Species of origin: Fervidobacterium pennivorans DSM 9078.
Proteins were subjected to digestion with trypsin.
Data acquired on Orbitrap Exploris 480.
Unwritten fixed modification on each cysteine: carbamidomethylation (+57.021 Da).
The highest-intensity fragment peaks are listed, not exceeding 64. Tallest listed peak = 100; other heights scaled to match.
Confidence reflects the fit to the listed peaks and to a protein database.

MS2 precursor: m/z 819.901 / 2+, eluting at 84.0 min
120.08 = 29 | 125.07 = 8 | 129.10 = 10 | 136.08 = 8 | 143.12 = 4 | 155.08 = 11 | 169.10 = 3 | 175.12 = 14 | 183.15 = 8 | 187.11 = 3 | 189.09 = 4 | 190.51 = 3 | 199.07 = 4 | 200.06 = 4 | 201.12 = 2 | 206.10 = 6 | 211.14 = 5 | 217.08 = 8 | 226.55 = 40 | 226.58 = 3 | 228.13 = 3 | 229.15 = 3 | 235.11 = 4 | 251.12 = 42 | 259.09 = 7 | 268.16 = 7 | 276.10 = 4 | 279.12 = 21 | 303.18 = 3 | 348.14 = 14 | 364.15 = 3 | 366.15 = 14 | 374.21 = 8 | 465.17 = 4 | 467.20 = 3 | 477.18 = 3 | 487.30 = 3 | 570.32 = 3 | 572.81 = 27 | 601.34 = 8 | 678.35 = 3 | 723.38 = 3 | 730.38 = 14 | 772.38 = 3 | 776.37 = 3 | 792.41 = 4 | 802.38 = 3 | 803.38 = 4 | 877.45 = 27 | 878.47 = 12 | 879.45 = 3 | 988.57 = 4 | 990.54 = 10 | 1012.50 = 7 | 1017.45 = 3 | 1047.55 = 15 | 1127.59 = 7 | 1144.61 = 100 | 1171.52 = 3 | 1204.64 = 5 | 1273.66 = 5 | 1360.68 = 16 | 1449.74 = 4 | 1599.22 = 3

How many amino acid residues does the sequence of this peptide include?
Number of residues: 14.

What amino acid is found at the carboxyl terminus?
R, that is, arginine.

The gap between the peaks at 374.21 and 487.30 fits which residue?
The residue matching the gap of 113.09 is leucine or isoleucine (L/I), residue mass 113.08.

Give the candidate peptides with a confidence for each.
MFSEPGLFENLAQR
Reliability: secure, 99%
Runners-up: none found

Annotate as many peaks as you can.
120.08: immonium F, 155.08: int PG, 175.12: y1, 189.09: int SE-CO, 199.07: int SE-H2O, 217.08: int SE, 228.13: int NL, 235.11: int FS, 251.12: a2, 268.16: int PGL, 279.12: b2, 303.18: y2, 348.14: b3-H2O, 364.15: int FSE, 366.15: b3, 374.21: y3, 477.18: b4-H2O, 487.30: y4, 572.81: y10^2, 601.34: y5, 730.38: y6, 877.45: y7, 990.54: y8, 1047.55: y9, 1127.59: y10-NH3, 1144.61: y10, 1273.66: y11, 1360.68: y12

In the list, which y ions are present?
y1, y2, y3, y4, y5, y6, y7, y8, y9, y10, y11 and y12.